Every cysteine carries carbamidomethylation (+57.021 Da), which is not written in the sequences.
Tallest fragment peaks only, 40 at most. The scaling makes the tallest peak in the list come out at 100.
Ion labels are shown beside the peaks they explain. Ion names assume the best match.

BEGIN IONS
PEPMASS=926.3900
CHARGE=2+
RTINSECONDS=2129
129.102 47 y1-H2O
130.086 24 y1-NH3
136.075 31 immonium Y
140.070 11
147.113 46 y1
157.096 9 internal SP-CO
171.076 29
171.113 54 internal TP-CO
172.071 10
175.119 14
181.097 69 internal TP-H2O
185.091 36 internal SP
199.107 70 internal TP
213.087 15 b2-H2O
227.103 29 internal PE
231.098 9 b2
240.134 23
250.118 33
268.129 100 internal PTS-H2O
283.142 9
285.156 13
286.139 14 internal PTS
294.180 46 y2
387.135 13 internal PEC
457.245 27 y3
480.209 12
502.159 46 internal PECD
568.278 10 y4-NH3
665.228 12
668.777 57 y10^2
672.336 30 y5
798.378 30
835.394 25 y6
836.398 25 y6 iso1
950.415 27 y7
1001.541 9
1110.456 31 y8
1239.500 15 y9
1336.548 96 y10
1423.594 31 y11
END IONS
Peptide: Q(deam)TPTSPECDYSQYFK
Estimated probability: 99%
Runners-up: none in contention
Chemical formula: C81H114N18O30S
Mass error: -0.8 ppm
Bond coverage: 11 of 14
Protein match: Keratin, type I cytoskeletal 15 (KRT15, P19012)
Protein positions: 144-158
Measured neutral mass: 1850.765 Da

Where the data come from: Taxonomy: Homo sapiens. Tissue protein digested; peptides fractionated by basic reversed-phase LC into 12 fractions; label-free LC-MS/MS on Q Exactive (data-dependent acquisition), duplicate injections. The sample: material: lung tissue; clinical group: lung squamous cell carcinoma tumor; method: label-free LC-MS/MS, Q Exactive, basic reversed-phase fractionation; fraction: bRPLC fraction 10. Proteins were subjected to digestion with trypsin. Fragmentation = HCD.